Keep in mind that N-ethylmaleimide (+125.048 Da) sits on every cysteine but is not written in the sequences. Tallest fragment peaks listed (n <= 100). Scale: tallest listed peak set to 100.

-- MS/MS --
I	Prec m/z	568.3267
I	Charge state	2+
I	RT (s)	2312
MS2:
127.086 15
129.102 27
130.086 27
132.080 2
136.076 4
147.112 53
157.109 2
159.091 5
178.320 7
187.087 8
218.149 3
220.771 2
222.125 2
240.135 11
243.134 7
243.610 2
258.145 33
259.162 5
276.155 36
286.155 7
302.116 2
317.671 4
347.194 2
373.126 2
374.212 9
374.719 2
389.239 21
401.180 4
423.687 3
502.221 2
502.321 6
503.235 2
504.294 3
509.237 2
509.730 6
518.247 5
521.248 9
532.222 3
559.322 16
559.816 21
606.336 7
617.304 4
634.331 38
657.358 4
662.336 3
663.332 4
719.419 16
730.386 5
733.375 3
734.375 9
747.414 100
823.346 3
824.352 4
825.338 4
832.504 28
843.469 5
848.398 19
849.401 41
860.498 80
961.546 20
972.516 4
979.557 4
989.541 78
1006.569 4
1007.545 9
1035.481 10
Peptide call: RYNSLLLEK
Certainty: 99%
Chemical formula: C51H86N14O15
Precursor error: -0.8 ppm
Share of listed intensity explained: 74%
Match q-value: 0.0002
Ions assigned: y1 (147.112) | y2 (276.155) | y3 (389.239) | y4 (502.321) | b4 (521.248) | b5 (634.331) | b5(2+) (317.671) | b6 (747.414) | b6(2+) (374.212) | b7 (860.498) | b8 (989.541) | y1-H2O (129.102) | y1-NH3 (130.086) | y2-H2O (258.145) | b4-H2O (503.235) | b5-NH3 (617.304) | b6-NH3 (730.386) | b7-NH3 (843.469) | b8-NH3 (972.516) | a5 (606.336) | a6 (719.419) | a7 (832.504) | a8 (961.546) | precursor-H2O(2+) (559.322) | precursor-NH3(2+) (559.816) | int(LE) (243.134) | Imm-Y (136.076)
Likely also present: VWDASEVEAK, 2+, precursor 567.28. Ions: y2 (218.149) | b2 (286.155) | y3 (347.194) | b3 (401.180) | y6 (662.336) | y7 (733.375) | y8 (848.398)

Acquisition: Species listed for the study: Yarrowia lipolytica and Rhodotorula toruloides. Recorded for this sample: strain: IFO0880; material: cells; method: label-free data-dependent acquisition, Orbitrap Fusion Lumos. Proteolysis was carried out with trypsin. MS2 fragmentation method: HCD.